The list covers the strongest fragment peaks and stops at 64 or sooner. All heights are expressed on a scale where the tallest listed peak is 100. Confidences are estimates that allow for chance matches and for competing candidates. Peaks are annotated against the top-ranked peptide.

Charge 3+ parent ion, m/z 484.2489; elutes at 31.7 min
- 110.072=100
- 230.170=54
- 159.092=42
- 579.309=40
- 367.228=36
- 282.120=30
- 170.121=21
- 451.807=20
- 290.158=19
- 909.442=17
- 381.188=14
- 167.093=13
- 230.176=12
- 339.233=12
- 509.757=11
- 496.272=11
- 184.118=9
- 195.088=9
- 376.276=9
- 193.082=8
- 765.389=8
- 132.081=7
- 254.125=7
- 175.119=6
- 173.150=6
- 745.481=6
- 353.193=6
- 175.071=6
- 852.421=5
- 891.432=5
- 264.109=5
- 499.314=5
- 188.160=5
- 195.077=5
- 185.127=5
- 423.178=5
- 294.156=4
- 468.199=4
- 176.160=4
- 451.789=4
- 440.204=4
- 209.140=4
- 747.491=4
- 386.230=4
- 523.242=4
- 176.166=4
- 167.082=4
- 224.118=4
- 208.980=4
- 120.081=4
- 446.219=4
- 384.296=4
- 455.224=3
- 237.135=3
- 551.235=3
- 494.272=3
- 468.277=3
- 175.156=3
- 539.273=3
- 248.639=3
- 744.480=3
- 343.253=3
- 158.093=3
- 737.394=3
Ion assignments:
193.082,y2
367.228,b1
184.118,b1^2+
496.272,b2
248.639,b2^2+
579.309,b3
290.158,b3^2+
765.389,b4
852.421,b5
909.442,b6
455.224,b6^2+
175.071,y2-H2O
891.432,b6-H2O
446.219,b6-H2O^2+
339.233,a1
468.277,a2
737.394,a4
167.093,int. GH-CO
195.088,int. GH
209.140,int. HV-CO
237.135,int. HV
264.109,int. SGH-H2O
282.120,int. SGH
294.156,int. GHV
381.188,int. SGHV
468.199,int. WSGH
110.072,Imm-H
159.092,Imm-W
230.170,cleaved tag
Top candidate: [+229.1629]-HET[-18.0106]WSGHVISS [75%]; or [+229.1629]-HETWS[-18.0106]GHVISS [10%]
Precursor neutral mass: 1449.725 Da

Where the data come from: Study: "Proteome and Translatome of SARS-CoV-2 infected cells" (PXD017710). Origin (species): Homo sapiens. Peptides were produced with trypsin as the protease. Fragmentation was carried out by HCD, with Q Exactive HF as the instrument.